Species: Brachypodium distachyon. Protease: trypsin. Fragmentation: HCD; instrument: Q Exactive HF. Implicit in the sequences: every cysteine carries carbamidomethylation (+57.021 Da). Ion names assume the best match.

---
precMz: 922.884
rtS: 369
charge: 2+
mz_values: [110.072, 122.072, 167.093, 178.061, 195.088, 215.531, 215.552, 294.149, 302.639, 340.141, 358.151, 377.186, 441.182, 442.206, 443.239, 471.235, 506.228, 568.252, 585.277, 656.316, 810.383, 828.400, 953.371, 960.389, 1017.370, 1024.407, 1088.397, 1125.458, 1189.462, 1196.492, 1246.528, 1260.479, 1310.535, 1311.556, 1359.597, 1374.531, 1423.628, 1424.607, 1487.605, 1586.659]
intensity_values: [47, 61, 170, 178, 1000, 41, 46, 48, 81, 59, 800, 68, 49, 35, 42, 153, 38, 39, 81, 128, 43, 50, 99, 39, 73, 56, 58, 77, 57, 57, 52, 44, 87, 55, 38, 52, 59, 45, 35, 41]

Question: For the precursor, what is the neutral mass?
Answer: 1843.753 Da, i.e. (m/z − 1.00728) × 2.

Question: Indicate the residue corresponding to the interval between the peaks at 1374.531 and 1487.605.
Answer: The observed gap, 113.074, agrees with the residue mass of leucine or isoleucine (L/I), 113.084.

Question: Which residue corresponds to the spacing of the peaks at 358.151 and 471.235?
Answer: The spacing comes out at 113.084. That corresponds to leucine or isoleucine (L/I), residue mass 113.084.

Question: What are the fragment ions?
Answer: 294.149 y2 +M(ox)K, 441.182 y3 +M(ox), 1017.370 y8, 1088.397 y9 +A, 1189.462 y10 +T, 1260.479 y11 +A, 1374.531 y12 +N, 1487.605 y13 +L, 195.088 b2 +GH, 358.151 b3 +Y, 471.235 b4 +L, 585.277 b5 +N, 656.316 b6 +A, 828.400 b8 +TA, 377.186 y3-CH4SO, 506.228 y4-CH4SO, 953.371 y8-CH4SO, 1024.407 y9-CH4SO, 1125.458 y10-CH4SO, 1196.492 y11-CH4SO, 1310.535 y12-CH4SO, 1423.628 y13-CH4SO, 340.141 b3-H2O, 568.252 b5-NH3, 810.383 b8-H2O, 167.093 a2, 443.239 a4, 110.072 imm. H

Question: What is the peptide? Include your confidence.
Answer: GHYLNATAGTCEEM(ox)M(ox)K
Conf.: confident

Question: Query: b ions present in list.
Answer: b2, b3, b4, b5, b6 and b8.

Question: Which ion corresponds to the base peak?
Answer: m/z 195.088 corresponds to b2, i.e. the first 2 residues (GH), charge 1+.

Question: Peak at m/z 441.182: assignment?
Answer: m/z 441.182, ion y3, the last 3 residues (MMK), charge 1+.

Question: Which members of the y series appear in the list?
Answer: y2, y3, y8, y9, y10, y11, y12 and y13.